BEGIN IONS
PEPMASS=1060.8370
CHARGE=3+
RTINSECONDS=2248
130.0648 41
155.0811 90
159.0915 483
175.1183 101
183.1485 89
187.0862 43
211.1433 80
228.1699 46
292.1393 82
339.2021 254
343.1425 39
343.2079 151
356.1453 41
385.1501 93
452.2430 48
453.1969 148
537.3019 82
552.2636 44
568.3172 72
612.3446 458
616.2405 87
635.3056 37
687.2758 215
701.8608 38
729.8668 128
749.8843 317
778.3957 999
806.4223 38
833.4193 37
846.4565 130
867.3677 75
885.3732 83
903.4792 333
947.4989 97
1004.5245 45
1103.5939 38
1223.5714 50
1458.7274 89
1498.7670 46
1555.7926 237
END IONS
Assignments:
778.3957 → y14^2
159.0915 → Imm-W
612.3446 → y6
903.4792 → y8
339.2021 → PLQ internal
1555.7926 → y14
343.2079 → y3
453.1969 → PPEE internal
729.8668 → y13^2
175.1183 → y1
947.4989 → y17^2
385.1501 → b3-18
155.0811 → PG internal
1458.7274 → y13
183.1485 → PL-28 internal
292.1393 → PH[Carbamidomethyl] internal
537.3019 → PTPLQ internal
211.1433 → PL internal
452.2430 → y8^2
1004.5245 → y9
552.2636 → PPEEV internal
356.1453 → PEE internal
343.1425 → PGMG internal
806.4223 → y7
1103.5939 → y10
833.4193 → y15-18^2
Rank 1: ESWPGMGSGEAPTPLQPPEEVTPH[Carbamidomethyl]PATPAR
Chance of being right: 0.40
Not ruled out: another sequence or form, probability 0.60

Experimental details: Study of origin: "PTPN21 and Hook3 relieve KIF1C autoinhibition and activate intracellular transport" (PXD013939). Material from Homo sapiens was analysed. Experimental condition: material: purified recombinant KIF1C-GFP with PTPN21 FERM domain; treatment: PTPN21 FERM domain; salt: 150 mM NaCl. Digestion of the proteins employed trypsin. Data acquired on Orbitrap Fusion.